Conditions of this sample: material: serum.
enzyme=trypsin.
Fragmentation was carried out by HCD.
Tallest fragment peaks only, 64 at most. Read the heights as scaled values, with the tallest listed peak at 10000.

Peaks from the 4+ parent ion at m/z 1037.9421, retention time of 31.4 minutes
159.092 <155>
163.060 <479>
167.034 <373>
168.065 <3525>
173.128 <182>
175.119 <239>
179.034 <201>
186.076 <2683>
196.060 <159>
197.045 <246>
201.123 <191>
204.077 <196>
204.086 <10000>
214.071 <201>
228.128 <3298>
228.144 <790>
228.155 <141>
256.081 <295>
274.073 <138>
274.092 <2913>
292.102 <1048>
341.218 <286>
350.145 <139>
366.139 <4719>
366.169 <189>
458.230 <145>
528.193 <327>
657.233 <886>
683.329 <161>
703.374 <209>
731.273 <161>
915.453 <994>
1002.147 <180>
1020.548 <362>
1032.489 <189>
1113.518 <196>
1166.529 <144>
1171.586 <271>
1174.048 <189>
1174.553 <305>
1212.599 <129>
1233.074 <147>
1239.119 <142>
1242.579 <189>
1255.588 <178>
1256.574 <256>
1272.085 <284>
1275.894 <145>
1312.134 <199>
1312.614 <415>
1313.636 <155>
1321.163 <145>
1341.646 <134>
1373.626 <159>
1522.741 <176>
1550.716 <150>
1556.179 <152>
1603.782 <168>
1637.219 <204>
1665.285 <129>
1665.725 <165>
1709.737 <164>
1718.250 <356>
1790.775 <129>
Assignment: unassigned